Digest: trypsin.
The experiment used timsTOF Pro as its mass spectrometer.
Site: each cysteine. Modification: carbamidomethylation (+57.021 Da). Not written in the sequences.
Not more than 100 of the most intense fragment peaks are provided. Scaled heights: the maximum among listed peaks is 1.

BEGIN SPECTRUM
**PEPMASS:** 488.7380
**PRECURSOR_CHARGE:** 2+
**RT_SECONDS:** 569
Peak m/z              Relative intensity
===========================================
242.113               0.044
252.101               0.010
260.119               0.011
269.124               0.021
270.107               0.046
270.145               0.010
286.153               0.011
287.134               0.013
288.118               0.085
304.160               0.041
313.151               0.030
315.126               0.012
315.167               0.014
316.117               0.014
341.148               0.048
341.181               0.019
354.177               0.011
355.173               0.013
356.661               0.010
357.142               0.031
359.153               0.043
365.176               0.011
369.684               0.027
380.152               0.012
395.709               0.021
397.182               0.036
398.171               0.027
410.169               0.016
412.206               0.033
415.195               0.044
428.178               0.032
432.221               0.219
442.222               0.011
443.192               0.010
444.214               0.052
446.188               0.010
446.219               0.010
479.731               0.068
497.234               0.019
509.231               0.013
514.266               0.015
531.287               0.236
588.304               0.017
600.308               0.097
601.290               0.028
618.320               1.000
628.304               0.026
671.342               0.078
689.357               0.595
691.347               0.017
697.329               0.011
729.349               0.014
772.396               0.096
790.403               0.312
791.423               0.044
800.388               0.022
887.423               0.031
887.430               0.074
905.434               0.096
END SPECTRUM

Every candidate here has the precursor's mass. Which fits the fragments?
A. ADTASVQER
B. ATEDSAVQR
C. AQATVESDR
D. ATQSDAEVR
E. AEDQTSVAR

Candidate A: ADTASVQER.

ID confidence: secure, 99%
Annotation:
- 618.320: y5
- 689.357: y6
- 790.403: y7
- 531.287: y4
- 432.221: y3
- 600.308: y5-18
- 772.396: y7-18
- 905.434: y8
- 288.118: b3
- 671.342: y6-18
- 479.731: precursor-18(2+)
- 444.214: y8-18(2+)
- 341.148: b4-18
- 270.107: b3-18
- 415.195: y3-17
- 359.153: b4
- 304.160: y2
- 428.178: b5-18
- 887.423: y8-18
- 601.290: y5-17
- 395.709: y7(2+)
- 514.266: y4-17
- 315.167: internal SVQ
- 287.134: y2-17
- 286.153: y2-18
- 446.188: b5